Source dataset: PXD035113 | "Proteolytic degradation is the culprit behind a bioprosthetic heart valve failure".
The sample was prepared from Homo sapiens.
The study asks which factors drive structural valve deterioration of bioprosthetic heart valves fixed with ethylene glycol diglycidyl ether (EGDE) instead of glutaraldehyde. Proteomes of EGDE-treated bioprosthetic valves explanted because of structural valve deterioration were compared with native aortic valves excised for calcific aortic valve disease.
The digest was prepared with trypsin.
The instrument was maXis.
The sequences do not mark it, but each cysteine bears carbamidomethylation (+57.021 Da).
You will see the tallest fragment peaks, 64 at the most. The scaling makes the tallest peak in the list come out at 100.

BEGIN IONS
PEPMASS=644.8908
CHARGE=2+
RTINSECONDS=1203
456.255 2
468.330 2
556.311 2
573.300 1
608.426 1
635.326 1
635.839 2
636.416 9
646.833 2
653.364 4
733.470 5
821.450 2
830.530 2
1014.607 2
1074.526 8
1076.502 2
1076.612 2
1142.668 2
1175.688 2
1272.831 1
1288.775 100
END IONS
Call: IVVRPAPPPSQK
ID confidence: 0.99
PTMs: none; Formula: C59H101N17O15; Calculated monoisotopic mass: 1287.7663 Da; Intensity explained: 88%; Bond coverage: 8 of 11; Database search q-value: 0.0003; Species: Homo sapiens; Neutral mass: 1287.767 Da; Stretches of unproven order: V3-R4, P5-A6, P9-S10
Assigned peaks: {"b4": 468.330, "y5": 556.311, "a6": 608.426, "b6": 636.416, "y6": 653.364, "b7": 733.470, "y8": 821.450, "b8": 830.530, "b10": 1014.607, "y10": 1076.612, "b11": 1142.668, "y11": 1175.688, "prec": 1288.775}